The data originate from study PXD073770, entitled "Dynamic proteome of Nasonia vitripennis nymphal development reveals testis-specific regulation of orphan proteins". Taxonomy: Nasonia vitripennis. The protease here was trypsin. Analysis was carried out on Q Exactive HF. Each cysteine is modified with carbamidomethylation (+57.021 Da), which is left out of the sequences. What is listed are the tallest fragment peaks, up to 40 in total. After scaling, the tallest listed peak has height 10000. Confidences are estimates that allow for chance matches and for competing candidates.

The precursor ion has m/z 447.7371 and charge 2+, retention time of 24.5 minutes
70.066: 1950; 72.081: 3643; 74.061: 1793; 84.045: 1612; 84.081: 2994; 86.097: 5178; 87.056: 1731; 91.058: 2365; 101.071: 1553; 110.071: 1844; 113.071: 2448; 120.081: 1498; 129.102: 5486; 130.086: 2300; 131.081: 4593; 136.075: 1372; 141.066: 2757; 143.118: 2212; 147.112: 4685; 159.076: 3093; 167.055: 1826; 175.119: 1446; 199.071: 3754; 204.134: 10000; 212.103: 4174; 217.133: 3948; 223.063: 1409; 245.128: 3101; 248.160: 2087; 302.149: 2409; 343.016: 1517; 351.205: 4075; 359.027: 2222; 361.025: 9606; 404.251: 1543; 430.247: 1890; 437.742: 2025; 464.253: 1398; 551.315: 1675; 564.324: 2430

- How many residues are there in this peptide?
  Its length is 9 residues.

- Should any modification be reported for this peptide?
  No modifications to list.

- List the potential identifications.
  GTNAFTGVK [0.98]

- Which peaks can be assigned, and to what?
  72.081 imm V, 74.061 imm T, 84.081 imm K-17, 87.056 imm N, 120.081 imm F, 129.102 y1-18, 130.086 y1-17, 131.081 a2, 141.066 b2-18, 147.112 y1, 159.076 b2, 245.128 a3, 404.251 y4, 551.315 y5

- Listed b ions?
  b2.

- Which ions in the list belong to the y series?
  y1, y4 and y5.

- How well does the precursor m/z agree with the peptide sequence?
  Theory gives m/z 447.7376; the error is then -1.2 ppm.

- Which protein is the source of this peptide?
  Uncharacterized protein (A0A7M7H5T0), residues 493 to 501.